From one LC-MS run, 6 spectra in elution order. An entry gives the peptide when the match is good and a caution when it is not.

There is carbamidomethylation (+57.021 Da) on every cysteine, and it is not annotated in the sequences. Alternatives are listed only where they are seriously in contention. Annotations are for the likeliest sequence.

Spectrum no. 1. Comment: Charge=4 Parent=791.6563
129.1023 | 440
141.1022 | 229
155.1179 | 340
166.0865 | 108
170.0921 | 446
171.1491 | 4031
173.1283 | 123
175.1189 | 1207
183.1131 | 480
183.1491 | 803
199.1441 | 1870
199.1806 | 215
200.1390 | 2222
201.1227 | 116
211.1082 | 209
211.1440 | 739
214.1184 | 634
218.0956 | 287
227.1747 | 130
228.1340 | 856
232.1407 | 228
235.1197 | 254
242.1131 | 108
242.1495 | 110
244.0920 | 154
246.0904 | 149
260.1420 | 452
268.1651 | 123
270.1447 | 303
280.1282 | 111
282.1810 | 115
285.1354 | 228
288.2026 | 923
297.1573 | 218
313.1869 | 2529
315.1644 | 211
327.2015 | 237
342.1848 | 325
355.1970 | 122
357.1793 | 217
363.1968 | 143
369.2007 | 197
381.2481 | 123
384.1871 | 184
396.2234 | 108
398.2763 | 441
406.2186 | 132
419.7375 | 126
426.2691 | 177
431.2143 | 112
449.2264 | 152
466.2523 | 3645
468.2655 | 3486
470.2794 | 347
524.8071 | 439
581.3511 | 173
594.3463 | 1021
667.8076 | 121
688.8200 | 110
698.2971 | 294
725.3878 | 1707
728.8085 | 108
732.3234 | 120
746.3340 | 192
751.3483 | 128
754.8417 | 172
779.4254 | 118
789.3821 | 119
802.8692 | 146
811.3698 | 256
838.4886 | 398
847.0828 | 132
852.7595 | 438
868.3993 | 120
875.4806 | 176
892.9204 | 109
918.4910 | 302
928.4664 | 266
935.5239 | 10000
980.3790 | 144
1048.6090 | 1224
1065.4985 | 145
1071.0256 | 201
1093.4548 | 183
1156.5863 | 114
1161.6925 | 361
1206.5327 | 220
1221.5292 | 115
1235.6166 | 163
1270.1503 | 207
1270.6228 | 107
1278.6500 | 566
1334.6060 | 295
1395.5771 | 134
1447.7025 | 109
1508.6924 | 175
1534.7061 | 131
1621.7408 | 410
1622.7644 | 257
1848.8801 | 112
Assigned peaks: y1 +R = 175.1189, y2 +G = 232.1407, y3 +H = 369.2007, y4 +P = 466.2523, y5 +K = 594.3463, y6 +M = 725.3878, y6 2+ = 363.1968, y7 2+ +I = 419.7375, y8 +P = 935.5239, y8 2+ = 468.2655, y9 +L = 1048.6090, y9 2+ = 524.8071, y10 +L = 1161.6925, y10 2+ = 581.3511, y4-NH3 = 449.2264, y8-NH3 = 918.4910, b7-H2O 2+ = 431.2143, internal LP-CO = 183.1491, internal LL-CO = 199.1806, internal LP = 211.1440, internal NM-CO = 218.0956, internal LL = 227.1747, internal PH = 235.1197, internal NE = 244.0920, internal NM = 246.0904, internal MK = 260.1420, internal PIM = 342.1848, internal NEL = 357.1793, internal PIMK = 470.2794
Sequences that fit:
1) [Carbamyl]-MTLKTNFFATRNMCNELLPIMKPHGR: 90%
Elemental formula: C137H223N41O37S4; Error: +7.9 ppm; Protein match: Carbonyl reductase [NADPH] 3 (CBR3, O75828); Residues: 109-134

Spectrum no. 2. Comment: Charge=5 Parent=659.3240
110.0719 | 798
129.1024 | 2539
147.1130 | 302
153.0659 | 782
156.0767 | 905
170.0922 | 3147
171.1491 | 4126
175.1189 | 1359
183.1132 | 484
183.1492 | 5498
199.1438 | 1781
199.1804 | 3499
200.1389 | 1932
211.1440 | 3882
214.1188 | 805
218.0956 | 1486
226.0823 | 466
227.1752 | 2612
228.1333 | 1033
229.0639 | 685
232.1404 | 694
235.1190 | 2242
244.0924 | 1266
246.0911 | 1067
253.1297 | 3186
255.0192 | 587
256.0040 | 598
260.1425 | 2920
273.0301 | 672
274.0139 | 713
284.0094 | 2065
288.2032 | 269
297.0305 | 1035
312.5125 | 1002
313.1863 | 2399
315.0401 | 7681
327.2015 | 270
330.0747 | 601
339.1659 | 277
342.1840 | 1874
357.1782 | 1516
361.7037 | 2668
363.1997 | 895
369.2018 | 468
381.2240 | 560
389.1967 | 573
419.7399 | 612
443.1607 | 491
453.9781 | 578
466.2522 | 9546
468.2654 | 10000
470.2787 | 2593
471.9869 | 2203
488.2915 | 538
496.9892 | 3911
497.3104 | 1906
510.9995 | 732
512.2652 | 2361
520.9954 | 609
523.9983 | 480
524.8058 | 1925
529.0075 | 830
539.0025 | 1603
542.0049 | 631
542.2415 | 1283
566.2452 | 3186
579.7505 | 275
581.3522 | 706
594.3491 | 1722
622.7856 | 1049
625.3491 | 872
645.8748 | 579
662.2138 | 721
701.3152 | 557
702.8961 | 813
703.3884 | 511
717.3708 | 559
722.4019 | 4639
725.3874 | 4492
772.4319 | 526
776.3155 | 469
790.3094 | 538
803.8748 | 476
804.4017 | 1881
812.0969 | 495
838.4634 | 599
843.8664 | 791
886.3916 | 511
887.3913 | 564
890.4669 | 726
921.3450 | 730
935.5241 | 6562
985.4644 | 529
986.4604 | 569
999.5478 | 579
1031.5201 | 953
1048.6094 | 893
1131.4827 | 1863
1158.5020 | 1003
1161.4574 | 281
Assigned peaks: y1 +R = 175.1189, y2 +G = 232.1404, y3 +H = 369.2018, y4 +P = 466.2522, y5 +K = 594.3491, y6 +M = 725.3874, y6 2+ = 363.1997, y7 +I = 838.4634, y7 2+ = 419.7399, y8 +P = 935.5241, y8 2+ = 468.2654, y8 3+ = 312.5125, y9 +L = 1048.6094, y9 2+ = 524.8058, y10 2+ +L = 581.3522, y11 2+ +E = 645.8748, y12 2+ +N = 702.8961, internal NEL-H2O = 339.1659, internal PIM = 342.1840, internal NEL = 357.1782, internal PIMK = 470.2787, H immonium = 110.0719
Sequences that fit:
1) [Carbamyl]-EMTLKTNFFATRNMCNELLPIMKPHGR: 90%
Elemental formula: C142H230N42O40S4; Error: -9.1 ppm; Protein match: Carbonyl reductase [NADPH] 3 (CBR3, O75828); Residues: 108-134

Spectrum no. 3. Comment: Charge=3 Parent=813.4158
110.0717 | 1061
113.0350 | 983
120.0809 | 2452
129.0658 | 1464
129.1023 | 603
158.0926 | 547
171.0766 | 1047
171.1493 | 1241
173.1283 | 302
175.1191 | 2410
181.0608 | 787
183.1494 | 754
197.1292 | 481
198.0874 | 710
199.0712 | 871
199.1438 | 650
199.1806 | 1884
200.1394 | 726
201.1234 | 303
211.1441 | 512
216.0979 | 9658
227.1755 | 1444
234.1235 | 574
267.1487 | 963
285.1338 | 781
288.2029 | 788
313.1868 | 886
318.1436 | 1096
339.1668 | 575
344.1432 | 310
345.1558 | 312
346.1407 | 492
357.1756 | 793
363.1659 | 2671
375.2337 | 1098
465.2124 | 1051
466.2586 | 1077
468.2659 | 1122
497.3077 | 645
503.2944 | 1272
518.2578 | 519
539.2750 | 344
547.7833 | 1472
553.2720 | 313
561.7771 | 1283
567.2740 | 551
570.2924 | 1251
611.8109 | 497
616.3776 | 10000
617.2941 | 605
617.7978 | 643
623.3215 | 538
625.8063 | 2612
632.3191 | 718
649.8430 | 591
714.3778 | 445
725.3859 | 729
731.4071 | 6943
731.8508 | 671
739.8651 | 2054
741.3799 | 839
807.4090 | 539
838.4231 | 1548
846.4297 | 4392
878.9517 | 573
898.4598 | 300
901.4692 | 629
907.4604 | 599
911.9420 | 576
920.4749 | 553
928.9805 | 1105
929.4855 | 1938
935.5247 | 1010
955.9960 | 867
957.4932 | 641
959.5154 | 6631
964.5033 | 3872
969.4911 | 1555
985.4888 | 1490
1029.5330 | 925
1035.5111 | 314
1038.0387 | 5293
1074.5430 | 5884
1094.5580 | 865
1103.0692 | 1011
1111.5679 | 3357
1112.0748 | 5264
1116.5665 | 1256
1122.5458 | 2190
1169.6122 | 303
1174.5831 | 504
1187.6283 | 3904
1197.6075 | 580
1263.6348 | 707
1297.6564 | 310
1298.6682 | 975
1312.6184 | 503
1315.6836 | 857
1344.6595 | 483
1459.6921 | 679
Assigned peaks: y1 +R = 175.1191, y2 +I = 288.2029, y3 +S = 375.2337, y4 +Q = 503.2944, y5 +L = 616.3776, y6 +D = 731.4071, y7 +D = 846.4297, y8 +I = 959.5154, y9 +D = 1074.5430, y10 +L = 1187.6283, y11 +Q = 1315.6836, b16 2+ = 911.9420, y1-NH3 = 158.0926, y6-NH3 = 714.3778, y10-H2O = 1169.6122, y11-NH3 = 1298.6682, y19-NH3 2+ = 1111.5679, b11-NH3 2+ = 617.7978, b13-NH3 2+ = 731.8508, precursor-H2O 3+ = 807.4090, internal LS-CO = 173.1283, internal QS-H2O = 198.0874, internal LS = 201.1234, internal QS = 216.0979, internal FH = 285.1338, internal DID = 344.1432, internal QLD = 357.1756, H immonium = 110.0717, F immonium = 120.0809, y19-NH3 2+ 13C = 1112.0748
Sequences that fit:
1) QAEGLSPRFHQLDIDDLQSIR: 99%
Elemental formula: C105H168N32O35; Error: -3.9 ppm

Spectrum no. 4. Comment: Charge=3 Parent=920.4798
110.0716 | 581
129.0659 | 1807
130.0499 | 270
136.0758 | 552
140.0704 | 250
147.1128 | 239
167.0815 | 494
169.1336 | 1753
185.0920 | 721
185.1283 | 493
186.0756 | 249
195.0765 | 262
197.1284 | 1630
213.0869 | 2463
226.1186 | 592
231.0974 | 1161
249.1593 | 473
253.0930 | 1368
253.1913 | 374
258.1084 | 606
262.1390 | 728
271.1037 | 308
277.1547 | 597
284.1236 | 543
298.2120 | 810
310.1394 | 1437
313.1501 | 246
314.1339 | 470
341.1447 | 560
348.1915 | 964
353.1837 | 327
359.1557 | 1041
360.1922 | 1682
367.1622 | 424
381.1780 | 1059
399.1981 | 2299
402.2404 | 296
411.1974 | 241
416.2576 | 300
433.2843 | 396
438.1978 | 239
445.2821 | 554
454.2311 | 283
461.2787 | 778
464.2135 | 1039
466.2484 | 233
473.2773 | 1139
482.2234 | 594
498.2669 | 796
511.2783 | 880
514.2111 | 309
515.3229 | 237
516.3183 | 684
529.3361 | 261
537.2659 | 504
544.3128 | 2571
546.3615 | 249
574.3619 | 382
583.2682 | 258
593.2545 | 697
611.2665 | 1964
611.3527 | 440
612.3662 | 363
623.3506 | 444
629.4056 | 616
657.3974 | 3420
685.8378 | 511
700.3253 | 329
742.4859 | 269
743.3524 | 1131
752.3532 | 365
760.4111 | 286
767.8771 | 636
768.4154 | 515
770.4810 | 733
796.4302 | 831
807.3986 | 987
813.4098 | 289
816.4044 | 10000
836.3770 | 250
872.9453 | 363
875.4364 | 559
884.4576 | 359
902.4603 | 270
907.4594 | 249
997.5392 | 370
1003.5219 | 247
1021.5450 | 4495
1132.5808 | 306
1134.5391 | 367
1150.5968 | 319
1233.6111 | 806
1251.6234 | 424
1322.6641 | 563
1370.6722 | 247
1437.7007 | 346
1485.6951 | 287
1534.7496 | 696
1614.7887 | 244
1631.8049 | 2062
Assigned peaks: y1 +K = 147.1128, y2 +D = 262.1390, y3 +H = 399.1981, y4 +V = 498.2669, y5 +L = 611.3527, y7 +GQ = 796.4302, y9 +PQ = 1021.5450, y9 2+ = 511.2783, y11 +TE = 1251.6234, y12 +A = 1322.6641, y13 +D = 1437.7007, y14 +P = 1534.7496, y14 2+ = 767.8771, y15 +P = 1631.8049, y15 2+ = 816.4044, y16 2+ +L = 872.9453, b2 +GA = 129.0659, b3 +E = 258.1084, b4 +T = 359.1557, b9 = 902.4603, y8-NH3 = 907.4594, y8-NH3 2+ = 454.2311, y9-H2O = 1003.5219, y10-H2O = 1132.5808, y11-H2O = 1233.6111, y15-NH3 = 1614.7887, y15-H2O 2+ = 807.3986, b4-H2O = 341.1447, b5-H2O = 438.1978, b6-H2O = 537.2659, b7-H2O = 700.3253, b8-H2O = 813.4098, b9-H2O = 884.4576, b10-H2O = 997.5392, internal PV-CO = 169.1336, internal PD-CO = 185.0920, internal LA = 185.1283, internal PV = 197.1284, internal PD = 213.0869, internal PQ = 226.1186, internal ET = 231.0974, internal YL-CO = 249.1593, internal HD = 253.0930, internal YL = 277.1547, internal PDA = 284.1236, internal LAL = 298.2120, internal PPD = 310.1394, internal YLA = 348.1915, internal PVY = 360.1922, internal PPDA = 381.1780, internal PQGQ = 411.1974, internal YLAL = 461.2787, internal PVYL = 473.2773, internal PPDAT = 482.2234, internal PDATE = 514.2111, internal PVYLA = 544.3128, internal PPDATE = 611.2665, internal PQGQLV = 623.3506, internal PVYLAL = 657.3974, H immonium = 110.0716, Y immonium = 136.0758
Sequences that fit:
1) GAETPVYLALLPPDATEPQGQLVHDK: 99%
Elemental formula: C124H195N31O40; Error: -0.1 ppm; Protein match: Carbonyl reductase [NADPH] 3 (CBR3, O75828); Residues: 247-272

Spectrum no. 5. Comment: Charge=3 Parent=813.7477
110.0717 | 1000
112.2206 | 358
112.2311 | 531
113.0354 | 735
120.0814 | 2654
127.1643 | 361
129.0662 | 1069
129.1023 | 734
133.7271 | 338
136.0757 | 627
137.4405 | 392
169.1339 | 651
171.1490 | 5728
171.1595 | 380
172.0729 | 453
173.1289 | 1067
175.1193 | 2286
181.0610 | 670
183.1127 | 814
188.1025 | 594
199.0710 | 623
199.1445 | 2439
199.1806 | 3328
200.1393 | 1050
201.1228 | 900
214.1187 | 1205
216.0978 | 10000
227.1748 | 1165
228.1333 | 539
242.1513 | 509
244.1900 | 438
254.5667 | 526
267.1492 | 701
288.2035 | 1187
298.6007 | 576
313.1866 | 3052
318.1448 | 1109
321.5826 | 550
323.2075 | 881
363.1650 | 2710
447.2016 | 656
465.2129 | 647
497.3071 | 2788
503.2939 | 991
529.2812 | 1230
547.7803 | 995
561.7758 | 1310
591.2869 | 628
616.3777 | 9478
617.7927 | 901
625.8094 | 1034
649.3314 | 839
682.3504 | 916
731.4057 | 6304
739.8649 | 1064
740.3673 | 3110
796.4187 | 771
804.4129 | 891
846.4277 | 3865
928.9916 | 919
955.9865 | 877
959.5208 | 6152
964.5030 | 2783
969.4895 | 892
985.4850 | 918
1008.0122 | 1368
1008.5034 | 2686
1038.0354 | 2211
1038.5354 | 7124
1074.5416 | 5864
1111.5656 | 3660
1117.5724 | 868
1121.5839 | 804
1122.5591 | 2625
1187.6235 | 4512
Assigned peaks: y1 +R = 175.1193, y2 +I = 288.2035, y4 +QS = 503.2939, y5 +L = 616.3777, y6 +D = 731.4057, y7 +D = 846.4277, y8 +I = 959.5208, y9 +D = 1074.5416, y10 +L = 1187.6235, b13 2+ = 740.3673, y19-NH3 2+ = 1111.5656, H immonium = 110.0717, F immonium = 120.0814
Sequences that fit:
1) QAEGLSPRFHQLDIDDLQSIR as its M+1 isotope: 45%
2) QAEGLSPRFHQ[Deamidated]LDIDDLQSIR: 35%
3) Q[Deamidated]AEGLSPRFHQLDIDDLQSIR: 5%

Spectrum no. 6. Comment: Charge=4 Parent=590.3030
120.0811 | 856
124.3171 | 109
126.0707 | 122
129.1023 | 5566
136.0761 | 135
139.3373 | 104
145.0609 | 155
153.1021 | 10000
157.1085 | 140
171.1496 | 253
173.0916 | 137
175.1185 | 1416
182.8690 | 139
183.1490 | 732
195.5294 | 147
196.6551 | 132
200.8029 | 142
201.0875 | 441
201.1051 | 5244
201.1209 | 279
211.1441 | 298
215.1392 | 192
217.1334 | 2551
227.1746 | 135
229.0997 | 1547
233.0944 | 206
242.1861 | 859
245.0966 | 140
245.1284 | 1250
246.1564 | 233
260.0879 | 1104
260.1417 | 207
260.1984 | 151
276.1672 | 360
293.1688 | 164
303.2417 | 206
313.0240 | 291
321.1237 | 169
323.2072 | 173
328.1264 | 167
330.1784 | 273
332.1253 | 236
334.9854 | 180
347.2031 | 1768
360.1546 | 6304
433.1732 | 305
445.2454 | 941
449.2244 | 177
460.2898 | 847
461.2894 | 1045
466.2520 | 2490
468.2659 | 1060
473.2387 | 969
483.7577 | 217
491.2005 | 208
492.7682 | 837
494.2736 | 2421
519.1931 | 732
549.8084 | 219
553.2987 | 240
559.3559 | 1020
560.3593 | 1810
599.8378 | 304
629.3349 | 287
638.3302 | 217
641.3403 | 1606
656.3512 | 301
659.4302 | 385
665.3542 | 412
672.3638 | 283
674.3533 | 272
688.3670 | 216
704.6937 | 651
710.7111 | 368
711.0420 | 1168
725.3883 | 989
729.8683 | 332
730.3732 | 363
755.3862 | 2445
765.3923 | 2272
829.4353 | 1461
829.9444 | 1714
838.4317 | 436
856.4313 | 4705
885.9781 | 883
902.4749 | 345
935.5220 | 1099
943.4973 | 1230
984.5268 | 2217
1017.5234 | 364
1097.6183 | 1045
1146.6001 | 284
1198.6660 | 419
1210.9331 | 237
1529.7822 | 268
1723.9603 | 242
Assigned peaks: y1 +R = 175.1185, y2 +T = 276.1672, y3 +A = 347.2031, y4 +F = 494.2736, y5 +F = 641.3403, y6 +N = 755.3862, y7 +T = 856.4313, y8 +K = 984.5268, y8 2+ = 492.7682, y9 +L = 1097.6183, y10 +T = 1198.6660, y10 2+ = 599.8378, y11 2+ +M = 665.3542, y12 2+ +E = 729.8683, y13 +A = 1529.7822, y13 2+ = 765.3923, y14 3+ +K = 553.2987, y15 2+ +I = 885.9781, y16 2+ +D = 943.4973, y16 3+ = 629.3349, y18 3+ +PF = 710.7111, b2 +PM = 229.0997, b7 = 829.4353, y1-H2O = 157.1085, y3-NH3 = 330.1784, y7-H2O = 838.4317, y8-H2O 2+ = 483.7577, y11-H2O 2+ = 656.3512, a2 = 201.1051, internal AEM = 332.1253, internal PFD = 360.1546, internal AEMT = 433.1732, internal PFDI = 473.2387, internal MPFD = 491.2005, F immonium = 120.0811, y12 2+ 13C = 730.3732
Sequences that fit:
1) PMPFDIKAEMTLKTNFFATR: 99%
Elemental formula: C108H168N26O29S2; Error: -3.5 ppm; Protein match: Carbonyl reductase [NADPH] 3 (CBR3, O75828); Residues: 100-119

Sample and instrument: Organism of origin: Homo sapiens. Fragment ions were generated by HCD.